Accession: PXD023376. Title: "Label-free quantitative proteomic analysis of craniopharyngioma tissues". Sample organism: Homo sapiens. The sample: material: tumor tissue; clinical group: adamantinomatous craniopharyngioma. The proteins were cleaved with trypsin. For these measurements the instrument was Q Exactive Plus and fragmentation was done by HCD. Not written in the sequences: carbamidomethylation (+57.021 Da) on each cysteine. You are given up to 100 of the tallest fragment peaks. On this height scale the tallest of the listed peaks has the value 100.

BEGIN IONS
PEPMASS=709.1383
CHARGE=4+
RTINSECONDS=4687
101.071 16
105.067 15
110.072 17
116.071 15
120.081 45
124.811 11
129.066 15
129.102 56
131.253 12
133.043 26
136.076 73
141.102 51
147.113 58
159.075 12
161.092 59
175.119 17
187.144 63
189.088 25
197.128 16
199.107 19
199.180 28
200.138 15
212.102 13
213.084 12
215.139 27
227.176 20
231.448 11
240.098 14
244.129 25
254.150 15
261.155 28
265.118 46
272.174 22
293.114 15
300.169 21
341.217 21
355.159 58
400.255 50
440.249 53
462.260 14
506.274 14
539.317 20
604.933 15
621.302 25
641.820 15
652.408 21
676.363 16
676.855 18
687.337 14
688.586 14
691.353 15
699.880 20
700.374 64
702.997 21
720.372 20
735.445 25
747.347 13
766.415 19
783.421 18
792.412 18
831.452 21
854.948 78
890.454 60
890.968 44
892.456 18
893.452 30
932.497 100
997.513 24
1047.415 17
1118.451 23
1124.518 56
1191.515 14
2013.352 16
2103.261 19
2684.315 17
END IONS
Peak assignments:
m/z 147.113: y1 +K
m/z 400.255: y4 +PVG
m/z 766.415: y7 +HTQ
m/z 440.249: y8^2 +I
m/z 676.363: y12^2
m/z 854.948: y16^2
m/z 890.454: y17^2 +A
m/z 997.513: y19^2 +TL
m/z 189.088: b2 +TS
m/z 129.102: y1-H2O
m/z 161.092: a2
m/z 254.150: int(PVG)
m/z 341.217: int(LQV)
m/z 539.317: int(PTLQV)
m/z 101.071: imm(Q)
m/z 110.072: imm(H)
Hits: {"TSPTLQVITLASGNVPHHTIHTQPVGK": 0.90}
PTMs: none; Bonds covered: 9 of 26; Taxon: Homo sapiens; Observed mass: 2832.524 Da; Stretches of unproven order: T1-S2, P3-I8, T9-L10, S12-V15, P16-T19, H21-Q23, P24-G26